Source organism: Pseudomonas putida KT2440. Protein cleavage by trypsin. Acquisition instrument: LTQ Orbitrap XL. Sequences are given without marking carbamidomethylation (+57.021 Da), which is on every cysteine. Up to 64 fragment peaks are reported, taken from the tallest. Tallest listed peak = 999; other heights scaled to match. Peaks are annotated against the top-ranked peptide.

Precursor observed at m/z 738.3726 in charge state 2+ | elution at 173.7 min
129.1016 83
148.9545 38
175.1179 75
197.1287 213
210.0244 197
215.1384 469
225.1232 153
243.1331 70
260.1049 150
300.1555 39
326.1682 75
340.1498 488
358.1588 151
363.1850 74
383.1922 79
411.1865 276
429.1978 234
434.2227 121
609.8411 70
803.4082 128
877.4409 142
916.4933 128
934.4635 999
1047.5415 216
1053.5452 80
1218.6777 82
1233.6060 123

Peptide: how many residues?
Peptide length = 15 residues.

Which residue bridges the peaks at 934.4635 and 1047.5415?
A gap of 113.0780 fits leucine or isoleucine (L/I), residue mass 113.0841.

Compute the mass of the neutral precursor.
1474.731 Da = 2 × (m/z − 1.00728).

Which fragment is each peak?
363.19 y3+
434.22 y4+
877.44 y9+
934.46 y10+
1047.54 y11+
1233.61 y13+
243.13 b2+
358.16 b3+
429.20 b4+
129.10 y1-H2O+
225.12 b2-H2O+
340.15 b3-H2O+
411.19 b4-H2O+
215.14 a2+
260.10 GAM internal
300.16 IDA internal

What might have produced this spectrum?
EIDALGGAMALATDK (99%)

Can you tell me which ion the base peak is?
The ion y10+ gives the peak at m/z 934.4635; it corresponds to the last 10 residues (GGAMALATDK), charge 1+.

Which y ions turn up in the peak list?
y3, y4, y9, y10, y11 and y13.